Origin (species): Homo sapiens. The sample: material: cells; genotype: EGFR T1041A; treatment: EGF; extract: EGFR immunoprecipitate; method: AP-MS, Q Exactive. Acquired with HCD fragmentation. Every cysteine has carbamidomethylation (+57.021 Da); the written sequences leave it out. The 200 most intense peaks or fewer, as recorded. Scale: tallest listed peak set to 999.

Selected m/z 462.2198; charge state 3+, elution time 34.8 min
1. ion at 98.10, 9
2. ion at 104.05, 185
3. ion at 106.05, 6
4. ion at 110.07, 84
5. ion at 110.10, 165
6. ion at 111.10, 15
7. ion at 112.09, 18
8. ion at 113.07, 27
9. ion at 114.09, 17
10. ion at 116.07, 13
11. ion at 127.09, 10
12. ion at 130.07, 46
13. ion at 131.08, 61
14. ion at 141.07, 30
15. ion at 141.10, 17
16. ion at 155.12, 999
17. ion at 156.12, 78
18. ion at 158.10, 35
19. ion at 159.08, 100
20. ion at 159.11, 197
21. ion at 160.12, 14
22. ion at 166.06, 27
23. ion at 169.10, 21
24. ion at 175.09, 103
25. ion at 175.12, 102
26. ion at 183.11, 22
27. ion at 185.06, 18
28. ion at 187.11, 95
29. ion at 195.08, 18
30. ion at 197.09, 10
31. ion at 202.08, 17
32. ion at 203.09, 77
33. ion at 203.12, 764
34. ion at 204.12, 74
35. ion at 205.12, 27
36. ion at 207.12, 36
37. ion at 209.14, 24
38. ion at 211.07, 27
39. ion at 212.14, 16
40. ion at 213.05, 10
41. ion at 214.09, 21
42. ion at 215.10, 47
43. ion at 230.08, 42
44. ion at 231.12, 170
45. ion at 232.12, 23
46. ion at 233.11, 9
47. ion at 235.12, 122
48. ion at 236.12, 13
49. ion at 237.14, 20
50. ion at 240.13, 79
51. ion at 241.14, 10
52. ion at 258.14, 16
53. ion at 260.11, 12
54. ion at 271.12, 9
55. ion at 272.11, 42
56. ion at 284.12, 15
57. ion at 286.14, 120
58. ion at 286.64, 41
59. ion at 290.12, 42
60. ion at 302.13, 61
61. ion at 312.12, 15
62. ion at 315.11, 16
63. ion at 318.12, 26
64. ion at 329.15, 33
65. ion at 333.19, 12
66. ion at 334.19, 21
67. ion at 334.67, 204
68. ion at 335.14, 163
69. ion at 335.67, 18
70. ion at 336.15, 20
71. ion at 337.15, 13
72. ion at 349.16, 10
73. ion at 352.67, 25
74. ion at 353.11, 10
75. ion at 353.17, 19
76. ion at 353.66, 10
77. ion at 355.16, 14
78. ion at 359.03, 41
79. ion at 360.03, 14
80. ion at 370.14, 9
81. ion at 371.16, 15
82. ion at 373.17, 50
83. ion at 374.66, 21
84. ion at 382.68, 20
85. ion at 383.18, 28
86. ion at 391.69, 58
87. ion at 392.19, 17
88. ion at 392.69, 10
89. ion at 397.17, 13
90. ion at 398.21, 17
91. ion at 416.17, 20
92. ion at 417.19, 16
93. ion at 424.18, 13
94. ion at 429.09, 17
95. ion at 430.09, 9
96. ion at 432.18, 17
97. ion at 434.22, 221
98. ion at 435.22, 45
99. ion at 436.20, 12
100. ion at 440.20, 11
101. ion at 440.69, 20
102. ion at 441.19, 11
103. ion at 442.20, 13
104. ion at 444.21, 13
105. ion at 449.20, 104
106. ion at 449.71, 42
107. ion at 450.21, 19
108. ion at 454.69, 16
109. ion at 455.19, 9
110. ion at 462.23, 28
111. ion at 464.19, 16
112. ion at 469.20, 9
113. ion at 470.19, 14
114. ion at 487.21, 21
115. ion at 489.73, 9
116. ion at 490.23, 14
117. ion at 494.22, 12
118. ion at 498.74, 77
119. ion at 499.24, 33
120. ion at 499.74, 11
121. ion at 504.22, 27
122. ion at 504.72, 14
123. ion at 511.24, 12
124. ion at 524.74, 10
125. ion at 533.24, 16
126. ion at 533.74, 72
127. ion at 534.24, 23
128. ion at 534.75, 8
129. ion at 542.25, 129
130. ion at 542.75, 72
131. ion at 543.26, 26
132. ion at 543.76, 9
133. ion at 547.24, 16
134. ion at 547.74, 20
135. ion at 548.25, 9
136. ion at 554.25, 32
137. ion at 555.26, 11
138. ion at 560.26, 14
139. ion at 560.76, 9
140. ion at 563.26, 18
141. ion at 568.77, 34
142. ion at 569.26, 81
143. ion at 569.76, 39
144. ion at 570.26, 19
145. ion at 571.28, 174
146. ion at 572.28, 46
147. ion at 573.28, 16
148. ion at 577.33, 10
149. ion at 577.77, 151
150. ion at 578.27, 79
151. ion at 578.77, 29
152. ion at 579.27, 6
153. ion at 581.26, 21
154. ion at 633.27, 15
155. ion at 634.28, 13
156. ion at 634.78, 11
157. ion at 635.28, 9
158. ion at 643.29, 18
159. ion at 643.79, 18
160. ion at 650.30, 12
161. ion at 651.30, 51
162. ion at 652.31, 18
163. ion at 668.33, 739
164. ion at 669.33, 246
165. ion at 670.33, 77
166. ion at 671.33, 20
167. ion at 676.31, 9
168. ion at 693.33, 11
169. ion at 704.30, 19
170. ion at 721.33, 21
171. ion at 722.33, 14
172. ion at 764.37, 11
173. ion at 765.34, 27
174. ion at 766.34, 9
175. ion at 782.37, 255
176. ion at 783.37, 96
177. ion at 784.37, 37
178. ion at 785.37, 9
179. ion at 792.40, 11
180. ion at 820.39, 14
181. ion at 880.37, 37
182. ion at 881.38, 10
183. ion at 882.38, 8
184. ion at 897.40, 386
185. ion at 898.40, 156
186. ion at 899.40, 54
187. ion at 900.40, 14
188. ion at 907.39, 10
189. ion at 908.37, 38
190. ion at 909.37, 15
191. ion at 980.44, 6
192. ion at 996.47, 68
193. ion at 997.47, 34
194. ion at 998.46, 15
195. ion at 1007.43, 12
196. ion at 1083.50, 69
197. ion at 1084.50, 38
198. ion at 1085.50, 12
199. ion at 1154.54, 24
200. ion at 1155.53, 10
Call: VMASVDNPHVCR - 99%
PTMs: only the fixed ones
Mass error: -0.8 ppm
Matched intensity: 72%
Protein match: Epidermal growth factor receptor (EGFR, P00533)
Protein positions: 765-776
Organism: Homo sapiens
Stretches of unproven order: V10-C11
Interpreted peaks: 104.05 is immonium M; 110.07 is immonium H; 112.09 is immonium R-NH3; 131.08 is internal-AS-CO; 141.07 is internal-AS-H2O; 159.08 is internal-AS; 159.11 is internal-SV-CO; 160.12 is internal-SV-CO M+1; 169.10 is internal-SV-H2O; 175.12 is y1; 187.11 is internal-SV; 202.08 is internal-DN-CO; 203.12 is a2; 204.12 is a2 M+1; 207.12 is internal-PH-CO; 209.14 is internal-HV-CO; 215.10 is internal-VD; 230.08 is internal-DN; 231.12 is b2; 232.12 is b2 M+1; 235.12 is internal-PH; 236.12 is internal-PH M+1; 237.14 is internal-HV; 240.13 is internal-ASV-H2O; 241.14 is internal-ASV-H2O M+1; 258.14 is internal-ASV; 260.11 is internal-VC; 272.11 is internal-MAS-H2O; 284.12 is internal-SVD-H2O; 286.14 is y4++; 286.64 is y4++ M+1; 290.12 is internal-MAS; 302.13 is internal-SVD; 318.12 is y2-NH3; 329.15 is internal-VDN; 334.19 is internal-PHV; 334.67 is y5++; 349.16 is internal-NPH; 373.17 is internal-ASVD; 383.18 is y6-NH3++; 391.69 is y6++; 392.19 is y6++ M+1; 392.69 is y6++ M+2; 416.17 is internal-SVDN; 417.19 is y3-NH3; 434.22 is y3; 435.22 is y3 M+1; 440.20 is y7-H2O++; 440.69 is y7-NH3++; 441.19 is y7-NH3++ M+1; 449.20 is y7++; 449.71 is y7++ M+1; 450.21 is y7++ M+2; 464.19 is internal-DNPH; 489.73 is y8-H2O++; 490.23 is y8-NH3++; 494.22 is internal-PHVC; 498.74 is y8++; 499.24 is y8++ M+1; 499.74 is y8++ M+2; 533.24 is y9-H2O++; 533.74 is y9-NH3++; 534.24 is y9-NH3++ M+1; 534.75 is y9-NH3++ M+2; 542.25 is y9++; 542.75 is y9++ M+1; 543.26 is y9++ M+2; 543.76 is y9++ M+3; 554.25 is y4-NH3; 555.26 is y4-NH3 M+1; 568.77 is y10-H2O++; 569.26 is y10-NH3++; 569.76 is y10-NH3++ M+1; 570.26 is y10-NH3++ M+2; 571.28 is y4; 572.28 is y4 M+1; 573.28 is y4 M+2; 577.77 is y10++; 578.27 is y10++ M+1; 578.77 is y10++ M+2; 634.28 is y11-H2O++; 634.78 is y11-NH3++; 635.28 is y11-NH3++ M+1; 643.29 is y11++; 643.79 is y11++ M+1; 651.30 is y5-NH3; 652.31 is y5-NH3 M+1; 668.33 is y5; 669.33 is y5 M+1; 670.33 is y5 M+2; 671.33 is y5 M+3; 765.34 is y6-NH3; 766.34 is y6-NH3 M+1; 782.37 is y6; 783.37 is y6 M+1; 784.37 is y6 M+2; 880.37 is y7-NH3; 881.38 is y7-NH3 M+1; 882.38 is y7-NH3 M+2; 897.40 is y7; 898.40 is y7 M+1; 899.40 is y7 M+2; 900.40 is y7 M+3; 996.47 is y8; 997.47 is y8 M+1; 1083.50 is y9; 1084.50 is y9 M+1; 1085.50 is y9 M+2; 1154.54 is y10